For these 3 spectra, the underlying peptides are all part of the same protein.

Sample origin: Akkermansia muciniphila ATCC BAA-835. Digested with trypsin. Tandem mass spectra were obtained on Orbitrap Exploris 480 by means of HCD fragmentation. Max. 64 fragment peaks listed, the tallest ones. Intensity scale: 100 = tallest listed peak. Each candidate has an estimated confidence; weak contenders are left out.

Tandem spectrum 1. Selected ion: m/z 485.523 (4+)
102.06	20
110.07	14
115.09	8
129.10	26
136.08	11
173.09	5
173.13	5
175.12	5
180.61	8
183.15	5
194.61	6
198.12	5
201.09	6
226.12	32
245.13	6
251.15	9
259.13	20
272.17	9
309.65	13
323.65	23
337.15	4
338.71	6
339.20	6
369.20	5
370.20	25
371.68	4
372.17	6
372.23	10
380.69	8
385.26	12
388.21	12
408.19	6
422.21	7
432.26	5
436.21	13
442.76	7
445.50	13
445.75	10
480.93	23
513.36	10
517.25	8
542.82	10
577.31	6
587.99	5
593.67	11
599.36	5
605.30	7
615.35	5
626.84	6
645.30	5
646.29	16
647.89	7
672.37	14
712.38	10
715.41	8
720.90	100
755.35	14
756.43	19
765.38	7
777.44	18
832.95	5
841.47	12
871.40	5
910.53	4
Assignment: WKDSQPLTVKPSSLPQK (confidence 99%)
Marked peaks: 129.10 y1-H2O, 259.13 b4^2, 370.20 y7-NH3^2, 371.68 b6^2, 372.23 y3, 432.26 y12^3, 442.76 y8^2, 517.25 b4, 542.82 y10^2, 599.36 y11^2, 645.30 b5, 647.89 y12^2, 756.43 y7, 832.95 b15^2
Likely interfering peptide: HLHEEPQIPNYRPHYKLPR, charge 5, m/z 485.66; its peaks: 175.12 y1, 251.15 b2, 272.17 y2, 385.26 y3, 388.21 b3, 646.29 b5, 871.40 b7, 910.53 y7

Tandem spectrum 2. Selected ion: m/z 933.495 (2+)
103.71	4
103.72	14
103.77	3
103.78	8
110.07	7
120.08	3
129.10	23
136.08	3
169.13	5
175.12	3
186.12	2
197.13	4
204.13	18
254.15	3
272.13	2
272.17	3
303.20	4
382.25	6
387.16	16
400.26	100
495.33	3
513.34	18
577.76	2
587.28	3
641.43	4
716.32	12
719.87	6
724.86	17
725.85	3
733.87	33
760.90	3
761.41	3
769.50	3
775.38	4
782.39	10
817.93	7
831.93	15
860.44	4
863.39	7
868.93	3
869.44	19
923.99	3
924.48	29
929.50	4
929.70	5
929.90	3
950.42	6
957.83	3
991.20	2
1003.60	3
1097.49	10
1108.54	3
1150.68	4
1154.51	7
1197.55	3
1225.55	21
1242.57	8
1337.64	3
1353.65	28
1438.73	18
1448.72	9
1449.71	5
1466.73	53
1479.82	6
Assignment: RDDSLEFSFGAKLPVGK (confidence 99%)
Marked peaks: 120.08 immonium F, 129.10 y1-H2O, 169.13 int(PV-CO), 186.12 y2-H2O, 197.13 int(PV), 204.13 y2, 254.15 int(PVG), 272.13 b2, 303.20 y3, 382.25 y4-H2O, 387.16 b3, 400.26 y4, 513.34 y5, 577.76 b10^2, 587.28 b5, 641.43 y6, 716.32 b6, 724.86 b13-H2O^2, 733.87 b13^2, 769.50 y8, 782.39 b14^2, 831.93 b15^2, 860.44 b16^2, 863.39 b7, 924.48 parent-H2O^2, 950.42 b8, 1003.60 y10, 1097.49 b9, 1154.51 b10, 1197.55 a11, 1225.55 b11, 1353.65 b12, 1438.73 a13, 1448.72 b13-H2O, 1449.71 b13-NH3, 1466.73 b13, 1479.82 y14

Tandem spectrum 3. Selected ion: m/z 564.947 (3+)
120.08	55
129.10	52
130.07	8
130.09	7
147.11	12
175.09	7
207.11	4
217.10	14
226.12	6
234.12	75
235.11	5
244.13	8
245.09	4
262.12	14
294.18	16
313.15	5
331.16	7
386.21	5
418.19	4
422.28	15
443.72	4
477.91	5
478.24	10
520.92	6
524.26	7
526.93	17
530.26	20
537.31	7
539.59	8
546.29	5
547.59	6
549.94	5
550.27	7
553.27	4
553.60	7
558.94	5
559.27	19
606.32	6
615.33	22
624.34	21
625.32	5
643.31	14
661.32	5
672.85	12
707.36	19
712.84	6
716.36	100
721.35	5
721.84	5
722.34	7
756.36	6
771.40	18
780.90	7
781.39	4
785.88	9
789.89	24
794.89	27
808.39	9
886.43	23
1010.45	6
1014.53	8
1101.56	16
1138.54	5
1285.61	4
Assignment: NFSDKSKDFSDKFK (confidence 99%)
Marked peaks: 120.08 immonium F, 129.10 y1-H2O, 130.09 y1-NH3, 147.11 y1, 207.11 int(FS-CO), 217.10 int(FS-H2O), 234.12 a2, 235.11 int(FS), 244.13 int(DK), 245.09 b2-NH3, 262.12 b2, 294.18 y2, 313.15 int(SDK-H2O), 331.16 int(SDK), 386.21 y6^2, 418.19 int(SDKS), 422.28 y3, 443.72 y7^2, 477.91 y12^3, 526.93 y13^3, 537.31 y4, 558.94 parent-H2O^3, 559.27 parent-NH3^3, 606.32 y5-H2O, 615.33 y10^2, 624.34 y5, 672.85 y11^2, 707.36 y12-H2O^2, 716.36 y12^2, 771.40 y6, 780.90 y13-H2O^2, 781.39 y13-NH3^2, 789.89 y13^2, 886.43 y7, 1014.53 y8, 1101.56 y9

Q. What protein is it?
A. Beta-hexosaminidase Amuc_2136 (Amuc_2136, B2UPR7).

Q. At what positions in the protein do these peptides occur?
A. WKDSQPLTVKPSSLPQK (599-615), RDDSLEFSFGAKLPVGK (665-681), NFSDKSKDFSDKFK (710-723).

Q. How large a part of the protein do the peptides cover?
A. 6%, that is 48 of 756 residues.